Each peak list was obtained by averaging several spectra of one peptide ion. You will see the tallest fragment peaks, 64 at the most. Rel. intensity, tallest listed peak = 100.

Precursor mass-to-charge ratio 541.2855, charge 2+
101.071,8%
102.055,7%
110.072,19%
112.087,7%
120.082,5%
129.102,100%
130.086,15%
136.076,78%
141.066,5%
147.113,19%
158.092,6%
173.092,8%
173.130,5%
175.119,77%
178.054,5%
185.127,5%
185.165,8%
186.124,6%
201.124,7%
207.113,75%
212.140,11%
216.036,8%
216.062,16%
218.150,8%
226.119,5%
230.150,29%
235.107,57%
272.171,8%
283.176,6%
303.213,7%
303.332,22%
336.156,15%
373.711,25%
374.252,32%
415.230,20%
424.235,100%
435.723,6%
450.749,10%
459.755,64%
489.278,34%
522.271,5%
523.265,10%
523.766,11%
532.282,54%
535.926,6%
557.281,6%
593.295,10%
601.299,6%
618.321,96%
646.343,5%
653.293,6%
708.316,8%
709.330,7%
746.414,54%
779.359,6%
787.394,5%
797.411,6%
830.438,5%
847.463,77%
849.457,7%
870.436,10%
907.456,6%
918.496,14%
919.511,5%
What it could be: {"YATKEDAKR": 0.99}
PTMs: none
Share of listed intensity explained: 74%
Cleavages seen: 8 of 8
Source protein: Acetate kinase (ackA, P0A6A3)
Organism: Escherichia coli
Residues whose order the peaks leave open: none
Interpreted peaks:
* 102.055 = imm(E)
* 112.087 = imm(R-NH3)
* 136.076 = imm(Y)
* 158.092 = y1-NH3
* 173.092 = internal AT
* 175.119 = y1
* 207.113 = a2
* 212.140 = internal TK-H2O
* 230.150 = internal TK
* 235.107 = b2
* 303.213 = y2
* 336.156 = b3
* 373.711 = y6²⁺
* 374.252 = y3
* 415.230 = y7-H2O²⁺
* 424.235 = y7²⁺
* 450.749 = y8-H2O²⁺
* 459.755 = y8²⁺
* 489.278 = y4
* 532.282 = prec-H2O²⁺
* 593.295 = b5
* 601.299 = y5-NH3
* 618.321 = y5
* 708.316 = b6
* 709.330 = b6+i
* 746.414 = y6
* 779.359 = b7
* 830.438 = y7-NH3
* 847.463 = y7
* 907.456 = b8
* 918.496 = y8
* 919.511 = y8+i

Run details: This one is from Escherichia coli. Fragmentation = HCD.